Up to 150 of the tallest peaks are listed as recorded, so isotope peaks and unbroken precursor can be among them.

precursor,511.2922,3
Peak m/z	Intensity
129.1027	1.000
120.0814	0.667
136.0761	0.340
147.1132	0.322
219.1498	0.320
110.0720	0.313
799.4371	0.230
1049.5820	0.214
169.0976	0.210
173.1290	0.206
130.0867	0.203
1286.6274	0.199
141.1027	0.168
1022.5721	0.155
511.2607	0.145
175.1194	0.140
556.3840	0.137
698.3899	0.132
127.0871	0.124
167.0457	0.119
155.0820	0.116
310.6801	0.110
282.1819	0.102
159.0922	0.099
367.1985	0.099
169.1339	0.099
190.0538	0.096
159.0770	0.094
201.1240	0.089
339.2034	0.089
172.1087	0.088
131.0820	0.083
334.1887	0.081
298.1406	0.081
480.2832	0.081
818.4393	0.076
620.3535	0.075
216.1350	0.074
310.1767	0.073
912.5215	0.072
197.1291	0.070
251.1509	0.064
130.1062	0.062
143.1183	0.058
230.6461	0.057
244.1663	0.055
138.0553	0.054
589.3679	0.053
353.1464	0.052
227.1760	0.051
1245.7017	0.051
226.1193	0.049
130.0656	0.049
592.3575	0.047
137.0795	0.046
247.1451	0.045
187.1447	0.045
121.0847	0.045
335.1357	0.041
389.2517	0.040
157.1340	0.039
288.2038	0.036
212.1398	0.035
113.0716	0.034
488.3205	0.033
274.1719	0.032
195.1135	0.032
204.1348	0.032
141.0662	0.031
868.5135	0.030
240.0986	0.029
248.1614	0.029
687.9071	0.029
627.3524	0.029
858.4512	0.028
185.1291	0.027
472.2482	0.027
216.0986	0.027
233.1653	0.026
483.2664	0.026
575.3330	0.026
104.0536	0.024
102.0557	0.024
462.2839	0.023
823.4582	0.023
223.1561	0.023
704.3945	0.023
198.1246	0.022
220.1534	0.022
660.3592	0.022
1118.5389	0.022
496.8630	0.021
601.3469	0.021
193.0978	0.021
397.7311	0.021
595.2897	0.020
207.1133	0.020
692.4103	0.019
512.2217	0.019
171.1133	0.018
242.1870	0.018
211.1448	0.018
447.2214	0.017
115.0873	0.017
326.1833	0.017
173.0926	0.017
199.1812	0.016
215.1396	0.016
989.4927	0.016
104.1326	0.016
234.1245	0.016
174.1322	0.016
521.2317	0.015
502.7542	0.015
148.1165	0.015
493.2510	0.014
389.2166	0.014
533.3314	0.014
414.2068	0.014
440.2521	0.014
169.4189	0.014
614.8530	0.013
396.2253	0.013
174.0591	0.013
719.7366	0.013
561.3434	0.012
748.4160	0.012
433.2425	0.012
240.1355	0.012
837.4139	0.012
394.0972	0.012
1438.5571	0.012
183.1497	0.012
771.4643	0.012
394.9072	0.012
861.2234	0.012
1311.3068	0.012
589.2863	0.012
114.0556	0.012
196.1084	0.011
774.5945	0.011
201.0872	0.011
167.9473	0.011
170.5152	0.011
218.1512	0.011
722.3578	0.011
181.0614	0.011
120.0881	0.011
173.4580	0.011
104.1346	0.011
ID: ASKPVHLTAFLGYK - 0.99
Modifications: none
Formula: C73H114N18O18
Monoisotopic mass: 1530.8558 Da
Precursor error: -0.7 ppm
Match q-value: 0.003
Protein match: Large ribosomal subunit protein uL3 (Rpl3, P27659)
Protein positions: 37-50
Neutral mass: 1530.855 Da
Termini: one end was not made by the enzyme
Peak annotations: 147.1132 (y1+), 310.1767 (y2+), 367.1985 (y3+), 480.2832 (y4+), 627.3524 (y5+), 698.3899 (y6+), 799.4371 (y7+), 912.5215 (y8+), 1049.5820 (y9+), 1245.7017 (y11+), 159.0770 (b2+), 620.3535 (b6+), 310.6801 (b6++), 129.1027 (y1-H2O+), 130.0867 (y1-NH3+), 141.0662 (b2-H2O+), 131.0820 (a2+), 592.3575 (a6+), 334.1887 (internal PVH), 389.2166 (internal AFLG), 433.2425 (internal LTAF), 462.2839 (internal KPVH), 110.0720 (Imm-H), 120.0814 (Imm-F), 136.0761 (Imm-Y), 121.0847 (Imm-F 13C), 130.1062 (y1-H2O+ 13C), 137.0795 (Imm-Y 13C), 148.1165 (y1+ 13C)

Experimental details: Species of origin: Mus musculus. Digestion: trypsin. Recorded on Q Exactive HF. Fragment peaks have been charge-reduced to 1+ wherever their charge could be determined.